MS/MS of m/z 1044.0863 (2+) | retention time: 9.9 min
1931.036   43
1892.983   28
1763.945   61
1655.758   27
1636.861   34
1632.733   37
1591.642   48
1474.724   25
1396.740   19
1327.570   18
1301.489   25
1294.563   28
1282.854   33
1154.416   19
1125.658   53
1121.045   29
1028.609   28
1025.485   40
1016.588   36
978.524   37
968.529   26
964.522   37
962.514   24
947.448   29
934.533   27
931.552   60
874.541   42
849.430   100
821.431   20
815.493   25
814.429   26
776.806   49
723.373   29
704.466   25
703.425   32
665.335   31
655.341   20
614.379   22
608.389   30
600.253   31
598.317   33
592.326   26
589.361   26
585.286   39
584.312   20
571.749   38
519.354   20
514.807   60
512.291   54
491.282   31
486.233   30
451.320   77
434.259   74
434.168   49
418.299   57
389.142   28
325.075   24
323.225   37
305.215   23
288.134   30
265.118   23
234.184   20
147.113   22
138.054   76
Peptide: (tmtpro)-EASQELPPGFLYK(tmtpro) - 0.99
Calculated monoisotopic mass: 2086.1596 Da | Intensity explained: 31% | Cleavages seen: 9 of 12 | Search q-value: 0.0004 | Protein: Amphiphysin (AMPH, P49418) | Residues: 614-626 | Taxon: Homo sapiens | Observed mass: 2086.158 Da | Order not fixed by the main ion series: A2-S3, Q4-E5, F10-L11
Annotated peaks:
  451.320 y1
  614.379 y2
  874.541 y4
  931.552 y5
  1028.609 y6
  514.807 y6^2+
  1125.658 y7
  434.259 b1
  592.326 b3
  849.430 b5
  962.514 b6
  1636.861 b12
  821.431 a5
  512.291 PPGFL internal
  305.215 cleaved tag

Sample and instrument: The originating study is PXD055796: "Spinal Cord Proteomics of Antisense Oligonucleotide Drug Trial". The origin of the sample is Homo sapiens. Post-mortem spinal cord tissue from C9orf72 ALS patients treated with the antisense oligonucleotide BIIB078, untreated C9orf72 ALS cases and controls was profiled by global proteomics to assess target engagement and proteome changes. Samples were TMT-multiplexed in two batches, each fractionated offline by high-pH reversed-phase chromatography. Experimental condition: run type: fraction series; material: spinal cord tissue; extract: high-pH reversed-phase peptide fraction; fraction: 86. Proteolysis: trypsin. The instrument in this experiment was Orbitrap Astral; ions were fragmented by HCD.